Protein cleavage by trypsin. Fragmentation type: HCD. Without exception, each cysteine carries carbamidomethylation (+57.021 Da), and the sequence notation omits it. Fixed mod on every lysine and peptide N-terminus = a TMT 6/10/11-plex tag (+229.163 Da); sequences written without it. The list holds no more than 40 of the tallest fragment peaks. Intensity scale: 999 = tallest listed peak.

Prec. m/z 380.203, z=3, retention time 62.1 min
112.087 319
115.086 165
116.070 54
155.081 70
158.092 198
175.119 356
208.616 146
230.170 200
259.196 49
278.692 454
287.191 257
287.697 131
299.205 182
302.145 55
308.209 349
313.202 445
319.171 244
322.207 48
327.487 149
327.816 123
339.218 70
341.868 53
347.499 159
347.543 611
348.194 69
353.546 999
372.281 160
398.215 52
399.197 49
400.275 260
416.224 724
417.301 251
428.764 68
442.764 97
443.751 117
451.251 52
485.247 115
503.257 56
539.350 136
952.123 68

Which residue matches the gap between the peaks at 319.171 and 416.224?
Gap: 97.053 | Match: proline (P) | Residue mass: 97.053

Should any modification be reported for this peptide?
Yes. Modification(s): phosphorylation on S4.

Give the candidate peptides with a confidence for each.
GLRS(+79.97)PGSR [99%]

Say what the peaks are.
imm(R-NH3) at 112.087; internal PG at 155.081; y1-NH3 at 158.092; y1 at 175.119; y4++ at 208.616; intact tag at 230.170; a1 at 259.196; b3++ at 278.692; b1 at 287.191; y3-NH3 at 302.145; b4-H3PO4++ at 313.202; y3 at 319.171; p-H3PO4+++ at 347.543; a2 at 372.281; y4-H2O at 398.215; y4-NH3 at 399.197; b2 at 400.275; y4 at 416.224; y5-H3PO4 at 485.247; b3-NH3 at 539.350

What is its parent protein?
Cyclic nucleotide-binding domain-containing protein (CHLRE_02g093850v5, A0A2K3E1G8), residues 1127 to 1134.

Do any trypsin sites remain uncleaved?
It contains 1, located after R3.

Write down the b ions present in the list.
b1, b2 and b3.